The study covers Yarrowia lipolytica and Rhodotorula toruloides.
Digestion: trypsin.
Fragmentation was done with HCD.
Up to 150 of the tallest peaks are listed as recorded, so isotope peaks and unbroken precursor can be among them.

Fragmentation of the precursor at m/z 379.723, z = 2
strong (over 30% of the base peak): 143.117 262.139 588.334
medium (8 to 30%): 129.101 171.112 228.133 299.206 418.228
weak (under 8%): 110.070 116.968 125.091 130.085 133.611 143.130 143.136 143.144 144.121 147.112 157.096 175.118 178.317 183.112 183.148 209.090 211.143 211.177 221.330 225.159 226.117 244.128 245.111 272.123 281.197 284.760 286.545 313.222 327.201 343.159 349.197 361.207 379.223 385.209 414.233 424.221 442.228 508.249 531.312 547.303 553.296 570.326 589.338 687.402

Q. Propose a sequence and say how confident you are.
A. AVGLGVDK
Confidence: very strong
Also possible: none

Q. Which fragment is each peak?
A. 143.12 = a2 | 588.33 = y6 | 262.14 = y2 | 171.11 = b2 | 418.23 = y4 | 228.13 = b3 | 129.10 = y1-H2O | 147.11 = y1 | 687.40 = y7 | 531.31 = y5 | 361.21 = y3 | 327.20 = internal-VGLG | 272.12 = internal-GVD | 244.13 = y2-H2O | 130.09 = y1-NH3 | 157.10 = internal-VG | 245.11 = y2-NH3 | 570.33 = y6-H2O | 589.34 = y6 iso1 | 385.21 = internal-LGVD